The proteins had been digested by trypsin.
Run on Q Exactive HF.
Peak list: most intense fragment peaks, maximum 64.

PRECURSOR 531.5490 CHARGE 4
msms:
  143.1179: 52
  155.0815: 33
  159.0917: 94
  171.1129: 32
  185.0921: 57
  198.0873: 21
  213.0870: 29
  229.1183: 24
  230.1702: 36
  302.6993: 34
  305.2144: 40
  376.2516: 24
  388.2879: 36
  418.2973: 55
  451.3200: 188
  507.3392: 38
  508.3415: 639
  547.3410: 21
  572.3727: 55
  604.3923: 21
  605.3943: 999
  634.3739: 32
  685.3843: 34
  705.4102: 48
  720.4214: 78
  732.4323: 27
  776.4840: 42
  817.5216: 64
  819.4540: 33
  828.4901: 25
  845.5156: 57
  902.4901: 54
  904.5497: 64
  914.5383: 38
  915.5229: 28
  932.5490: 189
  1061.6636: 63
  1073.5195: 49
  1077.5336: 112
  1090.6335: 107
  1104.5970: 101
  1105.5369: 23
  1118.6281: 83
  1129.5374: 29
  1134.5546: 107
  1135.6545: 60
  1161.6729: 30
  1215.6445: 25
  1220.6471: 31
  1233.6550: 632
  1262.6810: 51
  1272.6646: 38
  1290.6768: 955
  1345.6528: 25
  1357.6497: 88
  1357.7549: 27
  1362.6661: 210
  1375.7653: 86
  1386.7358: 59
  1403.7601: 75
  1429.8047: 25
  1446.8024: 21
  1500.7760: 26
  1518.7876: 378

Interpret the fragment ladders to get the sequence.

The precursor appears at m/z 531.5490 with charge 4+; its neutral mass is 2122.167 Da.

y series, reading in from the C-terminus, initial value water plus a proton (19.018):
y1 451.3200: +432.3022 = K(+304.21)
y2 508.3415: +57.0215 = G
y3 605.3943: +97.0528 = P
y4 720.4214: +115.0271 = D
From the final y ion to the full peptide (MH+): 1402.75 = an unassigned stretch

b ions, from the N-terminus, starting at a proton (1.007):
b? 732.4323: +731.4250 = an unassigned stretch
b? 845.5156: +113.0833 = L/I
b? 932.5490: +87.0334 = S
b? 1118.6281: +186.0791 = W
b? 1233.6550: +115.0269 = D
b? 1290.6768: +57.0218 = G
b? 1403.7601: +113.0833 = L/I
b? 1518.7876: +115.0275 = D
The last b ion falls 586.38 short of MH+ minus water, which corresponds to an unassigned stretch

What the steps support is <gap 731.4250>LSWDGLDPGK(+304.21); they leave the rest open. L = Leu or Ile.

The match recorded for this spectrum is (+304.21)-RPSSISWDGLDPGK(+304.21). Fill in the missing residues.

The gap of 731.4250 is (+304.21)-RPSS, calculated 731.425.
Calculated mass 2122.167 Da; observed 2122.167 Da.

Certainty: secure
Annotated peaks: internal GL-CO at 143.1179 | internal PG at 155.0815 | imm W at 159.0917 | internal GL at 171.1129 | internal PS at 185.0921 | internal DP at 213.0870 | internal LD at 229.1183 | intact tag at 305.2144 | y1 at 451.3200 | y2 at 508.3415 | y3 at 605.3943 | y4 at 720.4214 | b4 at 732.4323 | a5 at 817.5216 | b5-NH3 at 828.4901 | b5 at 845.5156 | a6 at 904.5497 | b6-H2O at 914.5383 | b6-NH3 at 915.5229 | b6 at 932.5490 | a7 at 1090.6335 | b7 at 1118.6281 | b8-H2O at 1215.6445 | b8 at 1233.6550 | a9 at 1262.6810 | b9-H2O at 1272.6646 | b9 at 1290.6768 | a10 at 1375.7653 | b10-NH3 at 1386.7358 | b10 at 1403.7601 | b11-H2O at 1500.7760 | b11 at 1518.7876